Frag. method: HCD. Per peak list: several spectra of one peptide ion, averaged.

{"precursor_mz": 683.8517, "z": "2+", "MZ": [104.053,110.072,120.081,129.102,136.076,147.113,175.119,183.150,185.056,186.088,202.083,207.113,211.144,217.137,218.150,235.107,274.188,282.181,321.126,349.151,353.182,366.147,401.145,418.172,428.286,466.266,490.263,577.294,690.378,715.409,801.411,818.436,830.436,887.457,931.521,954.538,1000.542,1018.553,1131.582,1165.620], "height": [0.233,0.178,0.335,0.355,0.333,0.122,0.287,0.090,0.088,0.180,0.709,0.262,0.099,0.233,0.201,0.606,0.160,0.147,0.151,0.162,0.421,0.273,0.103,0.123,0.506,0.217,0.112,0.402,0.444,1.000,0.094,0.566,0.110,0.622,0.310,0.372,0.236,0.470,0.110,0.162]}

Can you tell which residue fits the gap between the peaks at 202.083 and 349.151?
The interval measures 147.068 and matches phenylalanine (F), residue mass 147.068.

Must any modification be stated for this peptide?
No, none.

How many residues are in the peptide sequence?
Residue count: 12.

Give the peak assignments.
imm(F) (120.081); y1 (175.119); b2-NH3 (185.056); b2 (202.083); FS-CO internal (207.113); FS internal (235.107); y2 (274.188); b3 (349.151); b4-H2O (418.172); y8++ (466.266); y4 (490.263); y5 (577.294); y6 (690.378); y7-NH3 (801.411); y7 (818.436); y8 (931.521); y9-H2O (1000.542); y9 (1018.553); y10 (1165.620)

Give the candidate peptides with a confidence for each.
SNFSLQLSSEVR - near certain, 99%

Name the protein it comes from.
Malate:quinone oxidoreductase (mqo, P33940), residues 223 to 234.

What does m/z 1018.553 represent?
Identity of m/z 1018.553: y9 - the last 9 residues (SLQLSSEVR), charge 1+.

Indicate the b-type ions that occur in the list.
b2 and b3.